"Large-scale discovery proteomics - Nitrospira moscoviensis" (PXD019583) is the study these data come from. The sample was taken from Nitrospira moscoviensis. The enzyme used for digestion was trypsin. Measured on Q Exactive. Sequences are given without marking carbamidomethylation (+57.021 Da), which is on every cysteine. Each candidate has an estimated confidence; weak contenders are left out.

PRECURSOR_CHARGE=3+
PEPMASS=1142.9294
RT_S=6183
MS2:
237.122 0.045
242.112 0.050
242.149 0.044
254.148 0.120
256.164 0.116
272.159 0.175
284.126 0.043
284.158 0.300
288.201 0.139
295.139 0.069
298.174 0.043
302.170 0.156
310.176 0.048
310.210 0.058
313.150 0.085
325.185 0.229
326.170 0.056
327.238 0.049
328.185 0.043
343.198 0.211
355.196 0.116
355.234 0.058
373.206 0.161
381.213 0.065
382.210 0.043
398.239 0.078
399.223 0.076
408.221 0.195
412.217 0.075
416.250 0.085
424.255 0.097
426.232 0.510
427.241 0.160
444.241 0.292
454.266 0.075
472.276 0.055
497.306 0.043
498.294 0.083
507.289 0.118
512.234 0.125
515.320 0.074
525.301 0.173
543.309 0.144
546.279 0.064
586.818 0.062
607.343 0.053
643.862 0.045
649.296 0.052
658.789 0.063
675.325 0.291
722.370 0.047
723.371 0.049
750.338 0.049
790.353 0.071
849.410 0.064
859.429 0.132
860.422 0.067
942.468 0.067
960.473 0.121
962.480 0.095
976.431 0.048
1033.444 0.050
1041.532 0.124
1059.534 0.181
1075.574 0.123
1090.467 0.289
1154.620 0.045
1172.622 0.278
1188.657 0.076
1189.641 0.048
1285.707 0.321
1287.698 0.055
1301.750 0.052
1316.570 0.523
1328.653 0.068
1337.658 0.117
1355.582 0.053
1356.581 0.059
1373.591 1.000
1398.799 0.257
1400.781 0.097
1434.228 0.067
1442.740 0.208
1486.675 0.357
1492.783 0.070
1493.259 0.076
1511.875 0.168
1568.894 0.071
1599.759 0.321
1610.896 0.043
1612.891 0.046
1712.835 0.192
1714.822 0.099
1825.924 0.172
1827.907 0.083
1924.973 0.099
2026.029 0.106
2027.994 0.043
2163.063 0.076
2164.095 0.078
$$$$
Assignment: TSLAAVPLPVEADHTVLLLIGPEGGWDEEELR
Match confidence: 0.99
Modified residues: none; Mass error: -1.6 ppm; Backbone bonds with an ion: 21 of 31; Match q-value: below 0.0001; From protein: Ribosomal RNA small subunit methyltransferase E (NITMOv2_2478, A0A0K2GD58); Location: 175-206; Order not fixed by the main ion series: T1-L3, P7-L8, P9-D13, P22-E23, L31-R32
Fragment matches:
242.149	internal AAV
254.148	internal SLA-H2O
256.164	internal LAA
272.159	internal SLA
284.158	b3-H2O
288.201	y2
302.170	b3
310.210	internal VPL
326.170	internal PVE
343.198	internal SLAA
355.196	b4-H2O
355.234	internal LAAV
373.206	b4
416.250	a5
426.232	b5-H2O
444.241	b5
512.234	internal PVEAD
525.301	b6-H2O
543.309	b6
546.279	y4
607.343	internal PLPVEA
658.789	y11++
675.325	y5
790.353	y6
976.431	y7
1033.444	y8
1090.467	y9
1188.657	b24-H2O++
1316.570	y11
1328.653	y24-H2O++
1337.658	y24++
1355.582	y12-H2O
1356.581	y12-NH3
1373.591	y12
1434.228	y26-NH3++
1442.740	y26++
1486.675	y13
1599.759	y14
1712.835	y15
1825.924	y16
1924.973	y17
2026.029	y18
2163.063	y19